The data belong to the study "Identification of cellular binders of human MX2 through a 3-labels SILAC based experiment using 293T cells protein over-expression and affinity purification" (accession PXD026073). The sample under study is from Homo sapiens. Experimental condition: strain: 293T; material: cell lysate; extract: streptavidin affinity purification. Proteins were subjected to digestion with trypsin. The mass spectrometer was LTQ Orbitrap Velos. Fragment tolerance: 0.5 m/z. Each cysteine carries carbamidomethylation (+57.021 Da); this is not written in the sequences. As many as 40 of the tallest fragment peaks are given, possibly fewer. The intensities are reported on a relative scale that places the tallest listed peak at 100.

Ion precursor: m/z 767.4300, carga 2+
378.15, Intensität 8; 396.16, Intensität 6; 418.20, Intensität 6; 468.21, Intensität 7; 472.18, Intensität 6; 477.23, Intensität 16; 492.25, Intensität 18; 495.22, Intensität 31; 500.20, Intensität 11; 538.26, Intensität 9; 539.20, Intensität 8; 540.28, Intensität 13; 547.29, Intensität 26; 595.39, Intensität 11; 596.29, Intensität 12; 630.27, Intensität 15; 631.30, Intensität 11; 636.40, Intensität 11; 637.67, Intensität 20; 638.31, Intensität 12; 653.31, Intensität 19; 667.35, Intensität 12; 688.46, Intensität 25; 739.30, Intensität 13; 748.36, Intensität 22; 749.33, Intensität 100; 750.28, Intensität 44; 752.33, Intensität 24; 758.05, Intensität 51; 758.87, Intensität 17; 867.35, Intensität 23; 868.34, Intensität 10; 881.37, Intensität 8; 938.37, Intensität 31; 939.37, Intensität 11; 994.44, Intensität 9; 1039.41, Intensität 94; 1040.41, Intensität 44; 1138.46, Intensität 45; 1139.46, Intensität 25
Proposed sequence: SATK(+8)VTADVINAAEK(+8), near certain, 99%
Formula: C52[13C]12H112N14[15N]4O24 | Monoisotopic mass: 1532.8381 Da | Precursor mass error: +4.8 ppm | Matched intensity: 60% | Cleavages seen: 9 of 14 | Protein's organism: Homo sapiens | Measured neutral mass: 1532.845 Da
Peak assignments:
540.28  y5
653.31  y6 +I
752.33  y7 +V
867.35  y8 +D
938.37  y9 +A
1039.41  y10 +T
1138.46  y11 +V
638.31  y12 2+ +K(+8)
688.46  y13 2+ +T
396.16  b4
495.22  b5 +V
596.29  b6 +T
667.35  b7 +A
881.37  b9 +DV
994.44  b10 +I
378.15  b4-H2O
477.23  b5-H2O
758.05  p-H2O 2+
868.34  y8 13C
939.37  y9 13C
1040.41  y10 13C
1139.46  y11 13C